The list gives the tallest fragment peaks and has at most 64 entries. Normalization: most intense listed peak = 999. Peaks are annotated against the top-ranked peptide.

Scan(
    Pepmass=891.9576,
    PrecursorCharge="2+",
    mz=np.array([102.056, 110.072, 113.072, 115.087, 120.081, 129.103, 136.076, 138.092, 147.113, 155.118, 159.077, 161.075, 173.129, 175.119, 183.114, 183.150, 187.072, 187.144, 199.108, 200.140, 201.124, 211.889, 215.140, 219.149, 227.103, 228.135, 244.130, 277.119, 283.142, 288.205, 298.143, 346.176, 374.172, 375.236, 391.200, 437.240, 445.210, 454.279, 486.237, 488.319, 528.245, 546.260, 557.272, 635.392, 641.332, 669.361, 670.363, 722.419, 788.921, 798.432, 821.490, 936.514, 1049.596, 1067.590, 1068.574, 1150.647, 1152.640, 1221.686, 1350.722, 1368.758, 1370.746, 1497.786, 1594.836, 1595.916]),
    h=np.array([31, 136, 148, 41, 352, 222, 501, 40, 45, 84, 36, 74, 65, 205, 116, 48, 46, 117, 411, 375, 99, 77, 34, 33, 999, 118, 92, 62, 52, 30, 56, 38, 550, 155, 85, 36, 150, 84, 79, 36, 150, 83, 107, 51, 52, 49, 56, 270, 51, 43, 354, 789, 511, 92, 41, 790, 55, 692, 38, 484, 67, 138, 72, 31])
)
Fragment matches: [(227.103, "int PE"), (1150.647, "y10+"), (936.514, "y8+"), (1221.686, "y11+"), (374.172, "int PEF"), (1049.596, "y9+"), (1368.758, "y12+"), (199.108, "int PE-CO"), (821.490, "y7+"), (120.081, "imm. F"), (722.419, "y6+"), (175.119, "y1+"), (375.236, "y3+"), (445.210, "int PEFA"), (1497.786, "y13+"), (187.144, "int TI-CO"), (183.114, "int IS-H2O"), (201.124, "int IS"), (546.260, "int PEFAT"), (161.075, "a2+"), (1594.836, "y14+"), (173.129, "int IS-CO"), (277.119, "int EF"), (788.921, "y14-H2O++"), (635.392, "y5+"), (488.319, "y4+"), (215.140, "int TI"), (102.056, "imm. E"), (288.205, "y2+")]
Potential peptides:
- GMPEFATIDVSFISLR - very high, 99%
Mods: none; Chemical formula: C81H127N19O24S; Theoretical neutral mass: 1781.9022 Da; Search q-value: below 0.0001; Protein: Putative rRNA methyltransferase YqxC (yqxC, P19672); Position in protein: 147-162; Taxon: Bacillus subtilis

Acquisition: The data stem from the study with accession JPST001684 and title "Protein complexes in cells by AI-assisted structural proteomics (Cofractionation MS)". Material from Bacillus subtilis subsp. subtilis str. 168 was analysed. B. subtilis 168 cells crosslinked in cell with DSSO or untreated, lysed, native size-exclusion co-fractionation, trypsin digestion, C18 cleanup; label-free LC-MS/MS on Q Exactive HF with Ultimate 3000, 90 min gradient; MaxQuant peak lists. Protein cleavage by trypsin.